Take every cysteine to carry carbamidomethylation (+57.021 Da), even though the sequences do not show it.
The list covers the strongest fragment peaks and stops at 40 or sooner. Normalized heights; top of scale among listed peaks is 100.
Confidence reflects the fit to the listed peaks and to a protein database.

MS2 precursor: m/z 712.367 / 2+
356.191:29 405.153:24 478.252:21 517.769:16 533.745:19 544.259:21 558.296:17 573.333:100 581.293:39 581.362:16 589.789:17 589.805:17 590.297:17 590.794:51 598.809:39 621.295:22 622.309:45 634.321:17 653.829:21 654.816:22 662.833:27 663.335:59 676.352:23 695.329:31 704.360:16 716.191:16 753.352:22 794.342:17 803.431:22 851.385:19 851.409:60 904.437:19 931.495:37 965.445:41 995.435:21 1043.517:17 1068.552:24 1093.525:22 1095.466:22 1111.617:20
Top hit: VQQHQMVNQALK (99%)
Modified residues: none | Chemical formula: C60H102N20O18S | Theoretical neutral mass: 1422.7402 Da | Cleavages seen: 8 of 11 | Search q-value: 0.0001 | Peptide ends: one end was not made by the enzyme | Order not shown by the fragments: M6-V7, A10-K12
Assigned peaks: 356.191 (b3) | 573.333 (y5) | 590.297 (y10-NH3^2+) | 598.809 (y10^2+) | 621.295 (b5) | 662.833 (y11^2+) | 803.431 (y7) | 851.409 (b7) | 931.495 (y8) | 965.445 (b8) | 1068.552 (y9) | 1093.525 (b9)

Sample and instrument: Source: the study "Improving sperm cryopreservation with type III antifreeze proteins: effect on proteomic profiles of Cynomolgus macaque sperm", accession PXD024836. Recorded for this sample: organism: Macaca fascicularis; material: sperm. The digesting enzyme was trypsin. The mass spectrometer used for acquisition was timsTOF Pro.